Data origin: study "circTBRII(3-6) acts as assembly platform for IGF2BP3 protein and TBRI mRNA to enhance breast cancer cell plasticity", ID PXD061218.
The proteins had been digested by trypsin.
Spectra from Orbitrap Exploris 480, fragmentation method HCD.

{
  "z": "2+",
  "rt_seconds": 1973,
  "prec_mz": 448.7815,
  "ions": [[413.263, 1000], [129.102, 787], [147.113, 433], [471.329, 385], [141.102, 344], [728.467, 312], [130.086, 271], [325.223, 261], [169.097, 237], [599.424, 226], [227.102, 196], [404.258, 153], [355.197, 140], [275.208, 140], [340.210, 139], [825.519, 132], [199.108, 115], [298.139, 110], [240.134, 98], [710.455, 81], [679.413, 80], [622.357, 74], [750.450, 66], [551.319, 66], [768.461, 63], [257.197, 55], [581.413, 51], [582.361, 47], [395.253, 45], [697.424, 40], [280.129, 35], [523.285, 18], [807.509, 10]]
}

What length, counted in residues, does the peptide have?
8 residues.

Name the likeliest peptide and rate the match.
APEKPVKK [near certain, 99%]

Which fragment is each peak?
y1-H2O = 129.102, y1-NH3 = 130.086, a2 = 141.102, y1 = 147.113, b2 = 169.097, int. PE-CO = 199.108, int. PE = 227.102, y2-H2O = 257.197, y2 = 275.208, b3-H2O = 280.129, b3 = 298.139, int. KPV = 325.223, int. PEK = 355.197, y7-H2O++ = 404.258, y7++ = 413.263, y4 = 471.329, b5 = 523.285, int. PEKPV = 551.319, y5 = 599.424, b6 = 622.357, int. PEKPVK = 679.413, y6-H2O = 710.455, y6 = 728.467, b7 = 750.450, y7-H2O = 807.509, y7 = 825.519

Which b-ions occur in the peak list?
b2, b3, b5, b6 and b7.

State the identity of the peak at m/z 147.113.
At m/z 147.113: y1, corresponding to the last residue (K), charge 1+.